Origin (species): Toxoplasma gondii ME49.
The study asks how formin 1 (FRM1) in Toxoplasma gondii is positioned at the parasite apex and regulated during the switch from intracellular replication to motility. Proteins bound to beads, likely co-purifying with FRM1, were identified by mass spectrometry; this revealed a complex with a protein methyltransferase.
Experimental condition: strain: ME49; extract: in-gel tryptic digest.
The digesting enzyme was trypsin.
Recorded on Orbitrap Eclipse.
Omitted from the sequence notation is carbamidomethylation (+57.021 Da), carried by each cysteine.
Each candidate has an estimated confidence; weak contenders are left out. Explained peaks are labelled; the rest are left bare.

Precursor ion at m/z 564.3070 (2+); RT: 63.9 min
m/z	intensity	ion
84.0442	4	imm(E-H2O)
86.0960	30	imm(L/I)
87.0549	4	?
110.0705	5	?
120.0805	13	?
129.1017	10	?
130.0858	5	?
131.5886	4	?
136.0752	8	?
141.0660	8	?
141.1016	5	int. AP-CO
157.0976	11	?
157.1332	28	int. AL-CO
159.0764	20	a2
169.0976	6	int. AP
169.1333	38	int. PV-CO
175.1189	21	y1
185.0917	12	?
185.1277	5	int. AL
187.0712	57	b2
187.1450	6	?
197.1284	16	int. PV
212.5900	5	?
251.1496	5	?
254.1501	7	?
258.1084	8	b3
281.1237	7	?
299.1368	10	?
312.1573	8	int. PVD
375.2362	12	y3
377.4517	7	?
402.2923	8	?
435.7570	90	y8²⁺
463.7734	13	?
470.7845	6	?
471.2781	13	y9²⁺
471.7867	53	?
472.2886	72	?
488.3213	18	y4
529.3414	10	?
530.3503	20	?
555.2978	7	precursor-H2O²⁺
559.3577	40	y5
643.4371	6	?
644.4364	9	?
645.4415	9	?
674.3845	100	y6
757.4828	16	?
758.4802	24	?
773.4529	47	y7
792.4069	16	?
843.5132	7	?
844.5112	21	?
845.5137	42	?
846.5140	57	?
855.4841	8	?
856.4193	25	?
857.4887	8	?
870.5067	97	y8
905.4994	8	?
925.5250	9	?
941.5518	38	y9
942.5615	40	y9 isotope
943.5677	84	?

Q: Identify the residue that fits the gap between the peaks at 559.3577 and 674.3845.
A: A gap of 115.0268 fits aspartate (D), residue mass 115.0269.

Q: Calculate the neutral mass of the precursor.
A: 1126.599 Da, i.e. (m/z − 1.00728) × 2.

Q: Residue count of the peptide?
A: 11 residues long.

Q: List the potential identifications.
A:
1. GEAPVDALLSR, very strong

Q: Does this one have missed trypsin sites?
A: No, none.

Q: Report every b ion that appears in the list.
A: b2 and b3.

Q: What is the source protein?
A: Protein kinase domain-containing protein (TGME49_245580, S8ERI8), residues 2252 to 2262.

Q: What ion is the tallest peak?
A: Ion y6 is the peak at m/z 674.3845: the last 6 residues (DALLSR), charge 1+.